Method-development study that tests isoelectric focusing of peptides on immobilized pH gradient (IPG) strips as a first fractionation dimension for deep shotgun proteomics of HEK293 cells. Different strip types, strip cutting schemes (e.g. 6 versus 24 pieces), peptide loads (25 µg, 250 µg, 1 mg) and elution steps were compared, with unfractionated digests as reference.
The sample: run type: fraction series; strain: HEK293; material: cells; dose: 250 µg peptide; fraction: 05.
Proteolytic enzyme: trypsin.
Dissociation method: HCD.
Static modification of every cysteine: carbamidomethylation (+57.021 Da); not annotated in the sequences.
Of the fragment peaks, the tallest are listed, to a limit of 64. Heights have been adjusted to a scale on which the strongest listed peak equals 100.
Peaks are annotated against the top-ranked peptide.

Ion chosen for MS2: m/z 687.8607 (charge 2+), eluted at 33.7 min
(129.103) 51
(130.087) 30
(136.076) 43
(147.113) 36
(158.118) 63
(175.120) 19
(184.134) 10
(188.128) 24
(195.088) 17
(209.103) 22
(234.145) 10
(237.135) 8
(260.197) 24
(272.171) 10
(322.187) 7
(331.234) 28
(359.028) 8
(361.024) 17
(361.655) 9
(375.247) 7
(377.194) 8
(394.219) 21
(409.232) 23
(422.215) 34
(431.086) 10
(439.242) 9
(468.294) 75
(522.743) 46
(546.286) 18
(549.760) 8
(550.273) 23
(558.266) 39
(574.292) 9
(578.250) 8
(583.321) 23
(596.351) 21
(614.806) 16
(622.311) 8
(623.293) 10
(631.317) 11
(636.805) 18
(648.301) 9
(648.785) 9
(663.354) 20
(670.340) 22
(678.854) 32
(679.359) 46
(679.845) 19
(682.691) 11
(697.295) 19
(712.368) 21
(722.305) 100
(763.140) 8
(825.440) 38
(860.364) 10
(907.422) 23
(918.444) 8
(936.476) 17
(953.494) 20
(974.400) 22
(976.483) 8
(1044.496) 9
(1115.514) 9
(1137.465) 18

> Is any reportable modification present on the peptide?
Yes. On the peptide: deamidation on N8.

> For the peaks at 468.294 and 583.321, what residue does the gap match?
The residue mass of asparagine (N) with deamidation is 115.027, which matches the gap of 115.027.

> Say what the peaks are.
ion	m/z
y1 +K	147.113
y2 +L	260.197
y3 +A	331.234
y4 +H	468.294
y5 +N(deam)	583.321
y6 +E	712.368
y7 +L	825.440
y8 +Q	953.494
y10++ +GH	574.292
y11++ +N	631.317
b4	422.215
b5 +Q	550.273
b6 +L	663.354
b8 +EN(deam)	907.422
b9 +H	1044.496
b9++	522.743
b10 +A	1115.514
b10++	558.266
b11++ +L	614.806
y1-H2O	129.103
y1-NH3	130.087
y8-NH3	936.476
y11-H2O++	622.311
b10-NH3++	549.760
a4	394.219
p-H2O++	678.854
int GH	195.088
int HA	209.103
int HAL	322.187
p-H2O++ isotope	679.359

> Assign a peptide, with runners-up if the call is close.
LNGHQLEN(deam)HALK, 99%